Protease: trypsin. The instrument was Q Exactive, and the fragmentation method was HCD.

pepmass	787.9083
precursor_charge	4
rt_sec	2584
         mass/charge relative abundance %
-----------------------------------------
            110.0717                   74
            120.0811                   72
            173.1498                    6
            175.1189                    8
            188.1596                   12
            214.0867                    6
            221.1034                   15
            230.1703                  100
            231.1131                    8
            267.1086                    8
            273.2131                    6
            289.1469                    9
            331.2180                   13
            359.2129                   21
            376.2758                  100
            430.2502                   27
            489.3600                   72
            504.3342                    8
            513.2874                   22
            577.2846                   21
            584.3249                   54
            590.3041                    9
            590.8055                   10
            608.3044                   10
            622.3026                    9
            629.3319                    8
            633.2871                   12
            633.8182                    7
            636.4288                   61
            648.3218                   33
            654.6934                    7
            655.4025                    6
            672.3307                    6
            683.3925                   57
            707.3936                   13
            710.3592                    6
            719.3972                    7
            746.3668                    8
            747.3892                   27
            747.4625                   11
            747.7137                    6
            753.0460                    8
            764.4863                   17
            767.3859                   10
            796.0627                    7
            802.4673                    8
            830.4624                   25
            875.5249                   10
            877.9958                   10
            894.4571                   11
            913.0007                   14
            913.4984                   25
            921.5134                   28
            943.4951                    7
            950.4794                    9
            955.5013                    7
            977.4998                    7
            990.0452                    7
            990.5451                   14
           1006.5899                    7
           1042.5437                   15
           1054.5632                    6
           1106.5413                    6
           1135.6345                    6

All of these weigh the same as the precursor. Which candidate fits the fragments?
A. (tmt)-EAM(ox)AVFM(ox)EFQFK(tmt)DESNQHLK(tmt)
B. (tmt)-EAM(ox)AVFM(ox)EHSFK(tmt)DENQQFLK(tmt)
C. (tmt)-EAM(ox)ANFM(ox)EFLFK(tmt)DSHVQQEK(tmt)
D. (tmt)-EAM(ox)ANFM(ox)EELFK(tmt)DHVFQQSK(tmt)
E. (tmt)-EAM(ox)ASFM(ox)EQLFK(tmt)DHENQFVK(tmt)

Answer: B ((tmt)-EAM(ox)AVFM(ox)EHSFK(tmt)DENQQFLK(tmt)).

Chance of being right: 99%
Matched peaks: y1 = 376.28; y2 = 489.36; y3 = 636.43; y4 = 764.49; y6 = 1006.59; y7 = 1135.63; y10^2 = 878.00; y11^2 = 921.51; y12^2 = 990.05; y13^2 = 1054.56; b1 = 359.21; b2 = 430.25; b3 = 577.28; b4 = 648.32; b5 = 747.39; b6 = 894.46; y4-NH3 = 747.46; y5-NH3 = 875.52; y11-NH3^2 = 913.00; b3-CH4SO = 513.29; b4-CH4SO = 584.32; b5-CH4SO = 683.39; b6-CH4SO = 830.46; b7-CH4SO = 977.50; b8-CH4SO = 1106.54; a1 = 331.22; a5 = 719.40; EH internal = 267.11; SFK(tmt)D internal = 707.39; Imm-H = 110.07; Imm-F = 120.08; cleaved tag = 230.17; y11-NH3^2+i = 913.50; y12^2+i = 990.55